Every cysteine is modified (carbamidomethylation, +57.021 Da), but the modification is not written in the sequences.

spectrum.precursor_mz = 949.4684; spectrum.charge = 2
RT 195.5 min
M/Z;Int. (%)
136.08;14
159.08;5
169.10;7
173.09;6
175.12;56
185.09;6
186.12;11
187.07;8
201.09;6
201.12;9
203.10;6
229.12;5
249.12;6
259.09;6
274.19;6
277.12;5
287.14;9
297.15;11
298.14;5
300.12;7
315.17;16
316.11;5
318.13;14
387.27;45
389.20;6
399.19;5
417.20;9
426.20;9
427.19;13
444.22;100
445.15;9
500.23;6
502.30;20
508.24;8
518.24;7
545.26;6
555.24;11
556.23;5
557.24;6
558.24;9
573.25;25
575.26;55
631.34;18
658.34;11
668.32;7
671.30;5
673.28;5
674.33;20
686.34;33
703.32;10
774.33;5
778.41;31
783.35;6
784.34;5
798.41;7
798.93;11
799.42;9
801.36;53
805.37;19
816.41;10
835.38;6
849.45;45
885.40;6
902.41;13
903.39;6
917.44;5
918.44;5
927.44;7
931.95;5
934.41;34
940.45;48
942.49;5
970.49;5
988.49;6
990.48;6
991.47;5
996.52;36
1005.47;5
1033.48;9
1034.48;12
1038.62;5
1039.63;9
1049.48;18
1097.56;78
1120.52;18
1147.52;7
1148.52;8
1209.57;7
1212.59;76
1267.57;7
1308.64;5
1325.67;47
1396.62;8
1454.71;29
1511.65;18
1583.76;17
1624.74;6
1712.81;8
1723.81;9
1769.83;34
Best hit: KGEEELDTFAFEDLVR 99%
PTMs: none
Monoisotopic mass: 1896.9105 Da
Mass error: +6.2 ppm
Bond coverage: 15 of 15
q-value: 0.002
Assignments: 175.12 y1 | 274.19 y2 | 387.27 y3 | 502.30 y4 | 631.34 y5 | 778.41 y6 | 849.45 y7 | 996.52 y8 | 1097.56 y9 | 1212.59 y10 | 1325.67 y11 | 1454.71 y12 | 1583.76 y13 | 1712.81 y14 | 1769.83 y15 | 186.12 b2 | 315.17 b3 | 573.25 b5 | 686.34 b6 | 801.36 b7 | 902.41 b8 | 1049.48 b9 | 1120.52 b10 | 1267.57 b11 | 1396.62 b12 | 1511.65 b13 | 1624.74 b14 | 1723.81 b15 | 1308.64 y11-NH3 | 169.10 b2-NH3 | 297.15 b3-H2O | 298.14 b3-NH3 | 426.20 b4-H2O | 555.24 b5-H2O | 556.23 b5-NH3 | 668.32 b6-H2O | 783.35 b7-H2O | 784.34 b7-NH3 | 545.26 a5 | 658.34 a6 | 940.45 parent-H2O++ | 159.08 GE-CO internal | 187.07 GE internal | 201.12 LD-CO internal | 229.12 LD internal | 249.12 TF internal | 259.09 EE internal | 277.12 FE internal | 316.11 GEE internal | 445.15 GEEE internal

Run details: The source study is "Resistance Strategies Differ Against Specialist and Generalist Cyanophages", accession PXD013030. Sample details: organism: Synechococcus; treatment: cyanophage infection. For digestion, trypsin was used. Instrument: Q Exactive (fragmentation by HCD).